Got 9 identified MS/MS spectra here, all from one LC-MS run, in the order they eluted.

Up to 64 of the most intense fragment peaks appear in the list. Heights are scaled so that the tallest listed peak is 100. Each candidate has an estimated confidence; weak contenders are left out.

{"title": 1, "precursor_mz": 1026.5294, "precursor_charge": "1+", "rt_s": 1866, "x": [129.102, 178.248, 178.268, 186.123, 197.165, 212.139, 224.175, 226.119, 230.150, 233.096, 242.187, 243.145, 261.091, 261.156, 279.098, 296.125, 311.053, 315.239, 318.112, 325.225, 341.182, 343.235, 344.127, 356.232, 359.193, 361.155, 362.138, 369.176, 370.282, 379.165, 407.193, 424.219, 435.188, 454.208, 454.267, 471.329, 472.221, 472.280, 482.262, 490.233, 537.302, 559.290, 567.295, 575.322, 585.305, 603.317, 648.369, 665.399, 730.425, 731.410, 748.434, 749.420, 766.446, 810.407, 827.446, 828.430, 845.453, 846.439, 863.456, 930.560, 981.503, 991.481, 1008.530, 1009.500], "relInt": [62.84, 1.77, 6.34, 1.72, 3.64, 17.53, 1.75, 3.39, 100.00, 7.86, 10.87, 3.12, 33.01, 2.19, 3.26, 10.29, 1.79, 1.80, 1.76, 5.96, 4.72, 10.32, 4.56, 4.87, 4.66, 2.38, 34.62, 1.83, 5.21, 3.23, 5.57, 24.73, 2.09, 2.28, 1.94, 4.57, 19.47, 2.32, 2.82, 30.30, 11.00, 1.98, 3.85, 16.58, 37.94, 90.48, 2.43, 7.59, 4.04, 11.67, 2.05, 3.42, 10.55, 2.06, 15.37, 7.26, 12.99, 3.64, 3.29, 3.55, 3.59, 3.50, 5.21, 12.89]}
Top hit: METKIKNY (confidence 0.99)
Bond coverage: 6 of 7; Organism: Homo sapiens; Neutral mass: 1025.522 Da
Peak annotations: 296.125 -> y2 +NY, 424.219 -> y3 +K, 537.302 -> y4 +I, 665.399 -> y5 +K, 766.446 -> y6 +T, 261.091 -> b2 +ME, 362.138 -> b3 +T, 490.233 -> b4 +K, 603.317 -> b5 +I, 731.410 -> b6 +K, 845.453 -> b7 +N, 648.369 -> y5-NH3, 748.434 -> y6-H2O, 749.420 -> y6-NH3, 472.221 -> b4-H2O, 585.305 -> b5-H2O, 827.446 -> b7-H2O, 828.430 -> b7-NH3, 233.096 -> a2, 575.322 -> a5, 1009.500 -> parent-NH3, 212.139 -> internal TK-H2O, 230.150 -> internal TK, 242.187 -> internal KI, 243.145 -> internal KN, 325.225 -> internal TKI-H2O, 341.182 -> internal ETK-H2O, 343.235 -> internal TKI, 356.232 -> internal IKN, 359.193 -> internal ETK, 370.282 -> internal KIK, 471.329 -> internal TKIK, 472.280 -> internal ETKI

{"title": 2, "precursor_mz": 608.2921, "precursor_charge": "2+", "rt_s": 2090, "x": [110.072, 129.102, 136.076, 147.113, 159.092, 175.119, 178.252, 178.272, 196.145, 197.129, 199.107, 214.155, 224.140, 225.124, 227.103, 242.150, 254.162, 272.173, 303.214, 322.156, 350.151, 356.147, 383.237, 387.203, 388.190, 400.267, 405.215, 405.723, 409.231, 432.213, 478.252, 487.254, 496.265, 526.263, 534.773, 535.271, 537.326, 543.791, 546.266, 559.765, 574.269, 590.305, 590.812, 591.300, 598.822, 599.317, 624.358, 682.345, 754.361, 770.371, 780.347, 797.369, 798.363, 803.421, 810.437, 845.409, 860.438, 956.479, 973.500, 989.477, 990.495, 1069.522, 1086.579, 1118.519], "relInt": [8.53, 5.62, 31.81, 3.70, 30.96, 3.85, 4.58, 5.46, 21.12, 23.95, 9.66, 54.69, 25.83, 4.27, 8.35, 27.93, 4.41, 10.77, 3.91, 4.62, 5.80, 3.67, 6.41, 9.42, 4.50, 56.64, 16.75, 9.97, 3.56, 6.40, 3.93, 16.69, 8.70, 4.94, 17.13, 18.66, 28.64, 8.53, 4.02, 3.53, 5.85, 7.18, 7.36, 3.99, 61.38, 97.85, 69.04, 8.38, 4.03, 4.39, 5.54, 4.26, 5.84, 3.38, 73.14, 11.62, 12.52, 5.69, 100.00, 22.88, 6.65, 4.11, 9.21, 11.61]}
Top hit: PEEGGATHVYR (confidence 0.90)
Bond coverage: 5 of 10; Organism: Homo sapiens; Neutral mass: 1214.570 Da
Peak annotations: 175.119 -> y1 +R, 803.421 -> y7, 860.438 -> y8 +G, 989.477 -> y9 +E, 1118.519 -> y10 +E, 559.765 -> y10²⁺, 227.103 -> b2 +PE, 356.147 -> b3 +E, 199.107 -> a2, 110.072 -> H immonium, 136.076 -> Y immonium
Apparently also in the isolation window: QLYWSHPRK, charge 2, m/z 607.83; its peaks: 147.113 -> y1, 242.150 -> b2, 303.214 -> y2, 400.267 -> y3, 405.215 -> b3, 537.326 -> y4, 624.358 -> y5, 810.437 -> y6, 973.500 -> y7, 1086.579 -> y8

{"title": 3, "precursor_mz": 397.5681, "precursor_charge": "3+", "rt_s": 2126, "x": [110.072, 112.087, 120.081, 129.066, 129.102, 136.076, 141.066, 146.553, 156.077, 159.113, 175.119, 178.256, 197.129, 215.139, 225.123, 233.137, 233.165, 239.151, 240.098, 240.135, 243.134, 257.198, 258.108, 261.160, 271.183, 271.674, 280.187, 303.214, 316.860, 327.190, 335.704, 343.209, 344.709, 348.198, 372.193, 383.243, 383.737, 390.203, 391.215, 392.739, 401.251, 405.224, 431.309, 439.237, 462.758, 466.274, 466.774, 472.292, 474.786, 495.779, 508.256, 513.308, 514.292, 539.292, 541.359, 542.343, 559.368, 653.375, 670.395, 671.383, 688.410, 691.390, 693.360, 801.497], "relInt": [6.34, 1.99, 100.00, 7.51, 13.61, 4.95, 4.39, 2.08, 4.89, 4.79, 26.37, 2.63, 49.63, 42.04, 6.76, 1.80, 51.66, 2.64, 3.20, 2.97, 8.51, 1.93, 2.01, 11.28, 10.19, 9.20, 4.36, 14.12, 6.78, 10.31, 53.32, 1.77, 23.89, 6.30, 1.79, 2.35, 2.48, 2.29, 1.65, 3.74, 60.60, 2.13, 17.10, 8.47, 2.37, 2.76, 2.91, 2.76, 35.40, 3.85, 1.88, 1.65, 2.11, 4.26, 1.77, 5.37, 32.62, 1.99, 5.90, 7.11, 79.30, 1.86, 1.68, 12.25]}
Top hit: ELFIEQKKR (confidence 0.99)
Bond coverage: 7 of 8; Organism: Homo sapiens; Neutral mass: 1189.682 Da
Peak annotations: 175.119 -> y1 +R, 303.214 -> y2 +K, 431.309 -> y3 +K, 559.368 -> y4 +Q, 280.187 -> y4²⁺, 688.410 -> y5 +E, 344.709 -> y5²⁺, 801.497 -> y6 +I, 401.251 -> y6²⁺, 474.786 -> y7²⁺ +F, 316.860 -> y7³⁺, 243.134 -> b2 +EL, 390.203 -> b3 +F, 541.359 -> y4-H2O, 542.343 -> y4-NH3, 271.674 -> y4-NH3²⁺, 670.395 -> y5-H2O, 671.383 -> y5-NH3, 335.704 -> y5-H2O²⁺, 392.739 -> y6-NH3²⁺, 466.274 -> y7-NH3²⁺, 225.123 -> b2-H2O, 372.193 -> b3-H2O, 215.139 -> a2, 233.165 -> internal LF-CO, 240.098 -> internal EQ-H2O, 257.198 -> internal KK, 258.108 -> internal EQ, 261.160 -> internal LF, 112.087 -> R-NH3 immonium, 120.081 -> F immonium, 466.774 -> y7-NH3²⁺ iso1

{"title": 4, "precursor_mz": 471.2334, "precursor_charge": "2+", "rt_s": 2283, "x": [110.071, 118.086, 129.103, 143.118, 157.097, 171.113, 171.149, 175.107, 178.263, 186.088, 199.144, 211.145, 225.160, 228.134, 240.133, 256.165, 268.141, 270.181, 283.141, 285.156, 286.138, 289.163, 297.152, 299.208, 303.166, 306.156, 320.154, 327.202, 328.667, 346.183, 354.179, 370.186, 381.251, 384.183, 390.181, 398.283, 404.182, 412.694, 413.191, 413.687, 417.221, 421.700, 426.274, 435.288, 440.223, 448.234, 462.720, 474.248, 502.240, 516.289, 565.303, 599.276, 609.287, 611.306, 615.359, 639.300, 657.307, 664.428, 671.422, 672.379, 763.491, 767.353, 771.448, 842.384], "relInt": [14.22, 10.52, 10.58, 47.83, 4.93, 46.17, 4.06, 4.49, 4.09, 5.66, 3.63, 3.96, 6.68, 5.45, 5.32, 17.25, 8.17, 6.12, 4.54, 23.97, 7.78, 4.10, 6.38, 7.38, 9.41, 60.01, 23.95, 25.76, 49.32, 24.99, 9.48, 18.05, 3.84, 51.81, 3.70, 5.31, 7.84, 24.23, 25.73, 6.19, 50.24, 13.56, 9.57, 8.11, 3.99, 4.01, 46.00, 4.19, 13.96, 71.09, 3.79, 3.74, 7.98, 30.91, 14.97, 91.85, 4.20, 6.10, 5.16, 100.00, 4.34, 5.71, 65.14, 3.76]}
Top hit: (pyro)-QRFSHQGV (confidence 0.99)
Bond coverage: 5 of 7; Organism: Homo sapiens; Neutral mass: 940.452 Da
Peak annotations: 118.086 -> y1 +V, 175.107 -> y2 +G, 303.166 -> y3 +Q, 440.223 -> y4 +H, 268.141 -> b2 +(pyro)-QR, 502.240 -> b4 +FS, 639.300 -> b5 +H, 320.154 -> b5²⁺, 767.353 -> b6 +Q, 384.183 -> b6²⁺, 412.694 -> b7²⁺ +G, 157.097 -> y2-H2O, 285.156 -> y3-H2O, 286.138 -> y3-NH3, 404.182 -> b7-NH3²⁺, 474.248 -> a4, 611.306 -> a5, 462.720 -> parent-NH3²⁺, 110.071 -> H immonium
Apparently also in the isolation window: AVVGVVAGGGR, charge 2, m/z 471.28; its peaks: 171.113 -> b2, 270.181 -> b3, 289.163 -> y3, 327.202 -> b4, 346.183 -> y4, 417.221 -> y5, 426.274 -> b5, 516.289 -> y6, 615.359 -> y7, 672.379 -> y8, 771.448 -> y9

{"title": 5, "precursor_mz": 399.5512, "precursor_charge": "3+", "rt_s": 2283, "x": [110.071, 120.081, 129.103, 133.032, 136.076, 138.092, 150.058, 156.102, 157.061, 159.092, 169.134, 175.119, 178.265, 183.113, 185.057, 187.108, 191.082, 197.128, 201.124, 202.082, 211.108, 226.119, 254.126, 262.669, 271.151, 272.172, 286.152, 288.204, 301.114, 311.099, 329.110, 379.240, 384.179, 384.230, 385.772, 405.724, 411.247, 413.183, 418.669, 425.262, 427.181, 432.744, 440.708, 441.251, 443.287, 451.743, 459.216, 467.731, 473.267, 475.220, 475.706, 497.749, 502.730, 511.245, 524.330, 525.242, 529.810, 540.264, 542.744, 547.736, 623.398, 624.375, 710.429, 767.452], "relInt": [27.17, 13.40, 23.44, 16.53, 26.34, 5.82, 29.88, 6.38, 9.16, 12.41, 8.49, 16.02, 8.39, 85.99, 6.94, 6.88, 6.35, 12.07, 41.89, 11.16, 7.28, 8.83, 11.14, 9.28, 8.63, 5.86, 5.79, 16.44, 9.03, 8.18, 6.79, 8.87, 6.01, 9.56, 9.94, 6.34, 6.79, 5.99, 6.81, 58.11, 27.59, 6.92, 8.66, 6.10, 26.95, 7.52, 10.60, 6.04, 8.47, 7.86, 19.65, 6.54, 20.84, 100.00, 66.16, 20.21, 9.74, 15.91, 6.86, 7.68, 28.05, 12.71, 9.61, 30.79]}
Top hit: EVSNGSVVHRL (confidence 0.99)
Bond coverage: 7 of 10; Organism: Homo sapiens; Neutral mass: 1195.632 Da
Peak annotations: 288.204 -> y2 +RL, 425.262 -> y3 +H, 524.330 -> y4 +V, 262.669 -> y4²⁺, 623.398 -> y5 +V, 710.429 -> y6 +S, 767.452 -> y7 +G, 384.230 -> y7²⁺, 441.251 -> y8²⁺ +N, 211.108 -> b2-H2O, 201.124 -> a2, 110.071 -> H immonium

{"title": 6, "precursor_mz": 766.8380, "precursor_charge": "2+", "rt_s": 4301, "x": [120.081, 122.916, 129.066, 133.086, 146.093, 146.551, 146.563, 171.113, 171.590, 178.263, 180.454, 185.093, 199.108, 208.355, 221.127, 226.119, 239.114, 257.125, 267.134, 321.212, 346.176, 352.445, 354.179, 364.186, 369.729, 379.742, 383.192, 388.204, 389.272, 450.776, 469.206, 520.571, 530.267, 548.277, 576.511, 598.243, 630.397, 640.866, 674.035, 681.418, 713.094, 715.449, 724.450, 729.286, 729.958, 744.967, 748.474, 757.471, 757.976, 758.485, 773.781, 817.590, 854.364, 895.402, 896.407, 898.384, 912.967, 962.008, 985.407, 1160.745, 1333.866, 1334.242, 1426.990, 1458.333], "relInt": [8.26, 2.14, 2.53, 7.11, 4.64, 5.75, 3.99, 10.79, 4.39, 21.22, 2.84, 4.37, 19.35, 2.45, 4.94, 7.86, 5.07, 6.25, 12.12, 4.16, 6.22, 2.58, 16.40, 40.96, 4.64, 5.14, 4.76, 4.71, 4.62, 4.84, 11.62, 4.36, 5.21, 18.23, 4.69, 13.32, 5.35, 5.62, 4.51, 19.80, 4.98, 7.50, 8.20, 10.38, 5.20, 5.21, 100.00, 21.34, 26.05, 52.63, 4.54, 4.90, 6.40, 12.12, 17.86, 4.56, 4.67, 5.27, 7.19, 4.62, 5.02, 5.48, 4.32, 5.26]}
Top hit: QQPQQDEMPSPTF (confidence 0.99)
Bond coverage: 6 of 12; Organism: Homo sapiens; Neutral mass: 1531.661 Da
Peak annotations: 267.134 -> y2 +TF, 364.186 -> y3 +P, 548.277 -> y5 +PS, 257.125 -> b2 +QQ, 354.179 -> b3 +P, 854.364 -> b7, 985.407 -> b8 +M, 346.176 -> y3-H2O, 530.267 -> y5-H2O, 239.114 -> b2-H2O, 120.081 -> F immonium

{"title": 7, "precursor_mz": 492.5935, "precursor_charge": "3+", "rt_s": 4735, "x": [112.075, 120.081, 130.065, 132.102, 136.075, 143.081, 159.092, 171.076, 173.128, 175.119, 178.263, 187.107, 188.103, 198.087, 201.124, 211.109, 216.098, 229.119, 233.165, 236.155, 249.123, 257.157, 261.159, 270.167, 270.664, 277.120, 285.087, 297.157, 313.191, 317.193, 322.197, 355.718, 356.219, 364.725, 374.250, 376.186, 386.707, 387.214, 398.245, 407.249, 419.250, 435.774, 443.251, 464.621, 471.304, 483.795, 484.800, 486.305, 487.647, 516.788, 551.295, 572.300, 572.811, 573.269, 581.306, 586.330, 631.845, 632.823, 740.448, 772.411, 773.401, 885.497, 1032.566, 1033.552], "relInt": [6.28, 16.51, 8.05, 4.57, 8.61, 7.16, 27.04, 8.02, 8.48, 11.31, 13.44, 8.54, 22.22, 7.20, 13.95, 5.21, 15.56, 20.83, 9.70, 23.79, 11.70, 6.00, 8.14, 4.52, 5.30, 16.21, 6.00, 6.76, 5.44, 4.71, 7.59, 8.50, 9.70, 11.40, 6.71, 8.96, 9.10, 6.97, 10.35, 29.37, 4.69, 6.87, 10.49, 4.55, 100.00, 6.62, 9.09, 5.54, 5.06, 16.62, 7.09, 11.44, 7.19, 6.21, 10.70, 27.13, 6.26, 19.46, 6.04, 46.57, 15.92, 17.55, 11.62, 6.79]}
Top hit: NTVEFLWDPAKR (confidence 0.99)
Bond coverage: 9 of 11; Organism: Homo sapiens; Neutral mass: 1474.759 Da
Peak annotations: 175.119 -> y1 +R, 374.250 -> y3 +AK, 471.304 -> y4 +P, 236.155 -> y4²⁺, 586.330 -> y5 +D, 772.411 -> y6 +W, 386.707 -> y6²⁺, 885.497 -> y7 +L, 443.251 -> y7²⁺, 1032.566 -> y8 +F, 516.788 -> y8²⁺, 581.306 -> y9²⁺ +E, 216.098 -> b2 +NT, 572.300 -> y9-H2O²⁺, 198.087 -> b2-H2O, 297.157 -> b3-H2O, 573.269 -> b5-H2O, 188.103 -> a2, 173.128 -> internal TV-CO, 201.124 -> internal TV, 211.109 -> internal VE-H2O, 229.119 -> internal VE, 233.165 -> internal FL-CO, 249.123 -> internal EF-CO, 261.159 -> internal FL, 277.120 -> internal EF, 376.186 -> internal VEF, 120.081 -> F immonium, 159.092 -> W immonium

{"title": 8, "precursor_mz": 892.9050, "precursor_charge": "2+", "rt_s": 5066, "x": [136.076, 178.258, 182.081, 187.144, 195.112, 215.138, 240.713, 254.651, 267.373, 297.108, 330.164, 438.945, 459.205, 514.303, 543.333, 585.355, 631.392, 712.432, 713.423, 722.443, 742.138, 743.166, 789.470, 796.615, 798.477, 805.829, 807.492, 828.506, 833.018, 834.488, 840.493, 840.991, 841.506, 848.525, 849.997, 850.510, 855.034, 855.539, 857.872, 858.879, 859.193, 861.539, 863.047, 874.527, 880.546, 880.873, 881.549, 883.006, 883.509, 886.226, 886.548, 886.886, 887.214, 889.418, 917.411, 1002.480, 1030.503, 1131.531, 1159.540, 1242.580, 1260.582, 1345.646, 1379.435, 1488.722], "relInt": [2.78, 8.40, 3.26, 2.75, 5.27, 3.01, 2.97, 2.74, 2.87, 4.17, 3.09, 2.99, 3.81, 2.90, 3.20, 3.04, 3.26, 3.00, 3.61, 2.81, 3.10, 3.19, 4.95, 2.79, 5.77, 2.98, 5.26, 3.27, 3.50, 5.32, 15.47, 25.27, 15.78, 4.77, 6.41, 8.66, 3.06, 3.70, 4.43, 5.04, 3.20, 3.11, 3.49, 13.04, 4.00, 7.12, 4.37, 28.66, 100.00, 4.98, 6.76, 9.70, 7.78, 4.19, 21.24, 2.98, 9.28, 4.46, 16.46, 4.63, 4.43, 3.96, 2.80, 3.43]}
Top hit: SERLNMGEIETLDDY (confidence 0.90)
Bond coverage: 6 of 14; Organism: Homo sapiens; Neutral mass: 1783.795 Da
Peak annotations: 182.081 -> y1 +Y, 297.108 -> y2 +D, 917.411 -> b8, 459.205 -> b8²⁺, 1030.503 -> b9 +I, 1159.540 -> b10 +E, 1260.582 -> b11 +T, 1488.722 -> b13 +LD, 1242.580 -> b11-H2O, 889.418 -> a8, 136.076 -> Y immonium

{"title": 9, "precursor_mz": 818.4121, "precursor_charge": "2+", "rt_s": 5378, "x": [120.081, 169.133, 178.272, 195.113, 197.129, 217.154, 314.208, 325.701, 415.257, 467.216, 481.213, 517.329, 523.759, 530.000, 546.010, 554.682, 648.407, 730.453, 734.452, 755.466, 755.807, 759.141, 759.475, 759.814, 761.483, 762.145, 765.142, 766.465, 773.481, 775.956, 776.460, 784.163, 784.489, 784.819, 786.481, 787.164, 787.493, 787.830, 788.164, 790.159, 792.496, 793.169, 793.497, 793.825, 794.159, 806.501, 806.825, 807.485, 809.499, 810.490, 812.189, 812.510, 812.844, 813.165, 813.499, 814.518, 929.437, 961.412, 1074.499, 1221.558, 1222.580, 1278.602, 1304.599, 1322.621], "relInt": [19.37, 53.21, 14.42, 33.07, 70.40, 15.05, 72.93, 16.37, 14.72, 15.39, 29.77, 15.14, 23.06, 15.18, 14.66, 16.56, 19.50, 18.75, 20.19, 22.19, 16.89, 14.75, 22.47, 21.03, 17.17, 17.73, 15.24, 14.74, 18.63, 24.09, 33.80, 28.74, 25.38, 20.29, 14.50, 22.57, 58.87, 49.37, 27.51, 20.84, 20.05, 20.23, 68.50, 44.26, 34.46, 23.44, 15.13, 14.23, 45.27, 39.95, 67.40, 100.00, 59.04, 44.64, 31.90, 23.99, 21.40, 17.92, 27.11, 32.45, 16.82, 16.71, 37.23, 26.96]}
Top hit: HTHPPDEFLFTPVV (confidence 0.90)
Bond coverage: 5 of 13; Organism: Homo sapiens; Neutral mass: 1634.810 Da
Peak annotations: 217.154 -> y2 +VV, 314.208 -> y3 +P, 415.257 -> y4 +T, 961.412 -> b8, 481.213 -> b8²⁺, 1074.499 -> b9 +L, 1221.558 -> b10 +F, 1322.621 -> b11 +T, 1304.599 -> b11-H2O, 120.081 -> F immonium

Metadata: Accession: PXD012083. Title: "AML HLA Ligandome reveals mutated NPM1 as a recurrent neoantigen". This sample is of Homo sapiens origin. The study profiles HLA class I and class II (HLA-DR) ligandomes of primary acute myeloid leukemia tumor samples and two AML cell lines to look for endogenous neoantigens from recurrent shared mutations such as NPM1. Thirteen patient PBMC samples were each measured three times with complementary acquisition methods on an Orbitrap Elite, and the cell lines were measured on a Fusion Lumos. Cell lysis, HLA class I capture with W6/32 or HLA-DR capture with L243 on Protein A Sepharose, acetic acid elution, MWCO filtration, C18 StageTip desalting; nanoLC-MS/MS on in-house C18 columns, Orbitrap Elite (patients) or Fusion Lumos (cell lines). The peptides were measured without protease digestion. Acquired with HCD fragmentation.